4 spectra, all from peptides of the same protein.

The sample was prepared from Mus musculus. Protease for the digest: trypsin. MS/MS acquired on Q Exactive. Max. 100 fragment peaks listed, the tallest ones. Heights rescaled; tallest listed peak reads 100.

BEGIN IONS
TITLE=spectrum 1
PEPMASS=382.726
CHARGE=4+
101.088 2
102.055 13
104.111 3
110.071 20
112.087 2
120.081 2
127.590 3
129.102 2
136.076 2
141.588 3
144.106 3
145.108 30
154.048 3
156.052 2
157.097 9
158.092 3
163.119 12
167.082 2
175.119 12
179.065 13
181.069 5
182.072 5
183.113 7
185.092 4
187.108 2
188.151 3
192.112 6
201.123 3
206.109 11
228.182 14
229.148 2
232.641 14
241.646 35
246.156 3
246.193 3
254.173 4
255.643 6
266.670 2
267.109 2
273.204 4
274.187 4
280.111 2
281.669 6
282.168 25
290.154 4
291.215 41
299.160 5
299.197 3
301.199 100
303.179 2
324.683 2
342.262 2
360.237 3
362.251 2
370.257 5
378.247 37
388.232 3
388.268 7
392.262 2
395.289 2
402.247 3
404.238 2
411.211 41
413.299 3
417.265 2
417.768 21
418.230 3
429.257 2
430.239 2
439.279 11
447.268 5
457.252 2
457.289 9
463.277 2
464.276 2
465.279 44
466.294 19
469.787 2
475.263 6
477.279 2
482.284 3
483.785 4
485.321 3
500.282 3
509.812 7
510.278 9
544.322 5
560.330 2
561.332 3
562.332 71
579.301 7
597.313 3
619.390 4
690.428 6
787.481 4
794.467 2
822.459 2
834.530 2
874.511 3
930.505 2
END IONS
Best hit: (itraq4)-HEVSPK(itraq4)PSSK(itraq4)
Reliability: very strong, 99%
Fragment matches:
E immonium: 102.06
H immonium: 110.07
b1++: 141.59
intact tag: 145.11
internal SP-CO: 157.10
internal SP-H2O: 167.08
internal SP: 185.09
internal VS: 187.11
b2++: 206.11
a1: 254.17
b3++: 255.64
y1-H2O: 273.20
y1-NH3: 274.19
y4++: 281.67
b1: 282.17
b4-H2O++: 290.15
y1: 291.22
b4++: 299.16
internal PK(itraq4)-CO: 342.26
y2-H2O: 360.24
internal PK(itraq4): 370.26
y2: 378.25
b2: 411.21
y5++: 417.77
y3-H2O: 447.27
y6-H2O++: 457.29
y3: 465.28
y6++: 466.29
a3: 482.28
b6++: 483.79
y7++: 509.81
b3: 510.28
y4-H2O: 544.32
y4: 562.33
b4-H2O: 579.30
b4: 597.31
y5: 834.53

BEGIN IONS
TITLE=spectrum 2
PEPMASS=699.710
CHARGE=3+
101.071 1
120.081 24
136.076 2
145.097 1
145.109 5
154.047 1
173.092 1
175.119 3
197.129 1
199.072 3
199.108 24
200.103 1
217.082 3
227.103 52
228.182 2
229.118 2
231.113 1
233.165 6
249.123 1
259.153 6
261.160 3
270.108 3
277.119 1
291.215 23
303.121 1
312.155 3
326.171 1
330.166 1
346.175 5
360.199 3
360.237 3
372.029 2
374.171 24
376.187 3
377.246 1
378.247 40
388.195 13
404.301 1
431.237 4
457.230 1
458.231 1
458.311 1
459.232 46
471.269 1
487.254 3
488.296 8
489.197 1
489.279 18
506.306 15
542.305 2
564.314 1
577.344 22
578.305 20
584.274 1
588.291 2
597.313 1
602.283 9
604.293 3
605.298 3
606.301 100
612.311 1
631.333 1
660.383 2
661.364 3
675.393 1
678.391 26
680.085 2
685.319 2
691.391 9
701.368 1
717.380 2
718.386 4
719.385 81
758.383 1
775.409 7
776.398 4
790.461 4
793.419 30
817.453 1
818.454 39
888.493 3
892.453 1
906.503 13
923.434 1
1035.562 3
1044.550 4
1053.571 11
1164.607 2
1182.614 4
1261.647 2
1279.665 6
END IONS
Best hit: (itraq4)-NEAFLVPEFLDTAQSK(itraq4)
Reliability: very strong, 99%
Fragment matches:
Q immonium: 101.07
F immonium: 120.08
internal TA-CO: 145.10
intact tag: 145.11
internal TA: 173.09
internal VP: 197.13
internal DT-H2O: 199.07
internal PE-CO: 199.11
internal AQ: 200.10
internal DT: 217.08
internal PE: 227.10
internal LD: 229.12
internal FL-CO: 233.17
internal EF-CO: 249.12
b1: 259.15
internal FL: 261.16
internal EF: 277.12
y1: 291.22
internal LDT-H2O: 312.16
internal VPE: 326.17
internal LDT: 330.17
a2: 360.20
y2-H2O: 360.24
internal PEF: 374.17
internal FLD: 376.19
y2: 378.25
b2: 388.20
a3: 431.24
b3: 459.23
internal PEFL: 487.25
y3-H2O: 488.30
y3-NH3: 489.28
y3: 506.31
y4: 577.34
a4: 578.31
b4-H2O: 588.29
internal PEFLD: 602.28
b4: 606.30
y10-H2O++: 631.33
y5-H2O: 660.38
y5-NH3: 661.36
y5: 678.39
a5: 691.39
b5-H2O: 701.37
b5: 719.39
y6-H2O: 775.41
y6-NH3: 776.40
a6: 790.46
y6: 793.42
b6: 818.45
y7-H2O: 888.49
y7: 906.50
y8-H2O: 1035.56
b8: 1044.55
y8: 1053.57
y9-H2O: 1164.61
y9: 1182.61
y10-H2O: 1261.65
y10: 1279.67

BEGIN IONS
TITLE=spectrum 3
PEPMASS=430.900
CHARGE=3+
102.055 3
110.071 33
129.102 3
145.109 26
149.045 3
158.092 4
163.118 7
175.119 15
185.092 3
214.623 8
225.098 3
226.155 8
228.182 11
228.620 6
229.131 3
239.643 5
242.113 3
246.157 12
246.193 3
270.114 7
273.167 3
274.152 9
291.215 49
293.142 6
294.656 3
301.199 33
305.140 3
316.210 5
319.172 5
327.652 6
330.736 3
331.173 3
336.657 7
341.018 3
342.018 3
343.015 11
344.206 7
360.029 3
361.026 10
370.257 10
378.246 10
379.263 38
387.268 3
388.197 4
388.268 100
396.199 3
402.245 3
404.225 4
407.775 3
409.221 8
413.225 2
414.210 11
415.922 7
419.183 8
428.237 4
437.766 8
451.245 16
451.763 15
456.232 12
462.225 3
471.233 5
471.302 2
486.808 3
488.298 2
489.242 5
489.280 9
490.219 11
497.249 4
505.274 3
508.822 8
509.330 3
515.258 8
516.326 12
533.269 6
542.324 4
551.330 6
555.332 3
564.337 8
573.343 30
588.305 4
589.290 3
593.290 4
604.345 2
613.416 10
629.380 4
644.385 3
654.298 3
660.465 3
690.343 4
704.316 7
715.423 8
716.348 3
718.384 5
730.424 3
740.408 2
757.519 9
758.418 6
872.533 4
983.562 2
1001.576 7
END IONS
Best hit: (itraq4)-SSHESIQSK(itraq4)
Reliability: very strong, 99%
Fragment matches:
E immonium: 102.06
H immonium: 110.07
intact tag: 145.11
b3++: 228.62
y1: 291.22
b4++: 293.14
b2: 319.17
b5-H2O++: 327.65
b5++: 336.66
y2: 378.25
a3: 428.24
b3: 456.23
y3-H2O: 488.30
y3-NH3: 489.28
b5-H2O: 654.30

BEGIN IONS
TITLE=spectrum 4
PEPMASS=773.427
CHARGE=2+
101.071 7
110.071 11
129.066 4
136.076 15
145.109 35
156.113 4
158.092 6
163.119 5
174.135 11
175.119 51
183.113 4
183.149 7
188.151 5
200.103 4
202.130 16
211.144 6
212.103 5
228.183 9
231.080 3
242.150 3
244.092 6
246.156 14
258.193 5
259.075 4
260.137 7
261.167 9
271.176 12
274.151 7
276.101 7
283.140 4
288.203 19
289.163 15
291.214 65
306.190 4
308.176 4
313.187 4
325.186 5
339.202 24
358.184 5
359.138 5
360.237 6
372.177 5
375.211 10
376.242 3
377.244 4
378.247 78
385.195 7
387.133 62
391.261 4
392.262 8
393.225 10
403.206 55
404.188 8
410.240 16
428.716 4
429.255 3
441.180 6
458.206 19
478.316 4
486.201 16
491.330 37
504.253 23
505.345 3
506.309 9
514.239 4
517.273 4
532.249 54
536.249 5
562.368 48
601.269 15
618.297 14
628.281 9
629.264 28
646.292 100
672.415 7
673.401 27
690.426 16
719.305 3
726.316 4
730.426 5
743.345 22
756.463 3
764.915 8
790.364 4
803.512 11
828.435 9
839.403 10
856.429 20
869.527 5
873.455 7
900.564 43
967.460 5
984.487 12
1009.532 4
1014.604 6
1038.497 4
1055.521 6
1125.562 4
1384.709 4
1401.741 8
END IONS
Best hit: (itraq4)-GSNENPLQALSK(itraq4)
Reliability: very strong, 99%
Fragment matches:
Q immonium: 101.07
intact tag: 145.11
a1: 174.14
internal PL-CO: 183.15
internal QA: 200.10
b1: 202.13
internal PL: 211.14
internal NP: 212.10
internal LQ: 242.15
internal NE: 244.09
a2: 261.17
b2: 289.16
y1: 291.21
internal LQA: 313.19
internal NPL: 325.19
internal PLQ: 339.20
y2-H2O: 360.24
a3: 375.21
y2: 378.25
b3-H2O: 385.20
b3: 403.21
internal PLQA: 410.24
y3: 491.33
a4: 504.25
b4-H2O: 514.24
b4: 532.25
y4: 562.37
a5: 618.30
b5-H2O: 628.28
b5-NH3: 629.26
b5: 646.29
y5-H2O: 672.42
y5-NH3: 673.40
y5: 690.43
b6-NH3: 726.32
b6: 743.35
p-NH3++: 764.92
y6: 803.51
a7: 828.44
b7-NH3: 839.40
b7: 856.43
y7: 900.56
b8-NH3: 967.46
b8: 984.49
y8: 1014.60
b9-NH3: 1038.50
b9: 1055.52

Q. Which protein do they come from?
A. Thioredoxin domain-containing protein 2 (Txndc2, Q6P902).

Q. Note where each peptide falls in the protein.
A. GSNENPLQALSK (13-24), NEAFLVPEFLDTAQSK (25-40), HEVSPKPSSK (80-89), SSHESIQSK (326-334).

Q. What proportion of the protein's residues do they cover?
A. Sequence coverage is 9% (47 of 515 residues).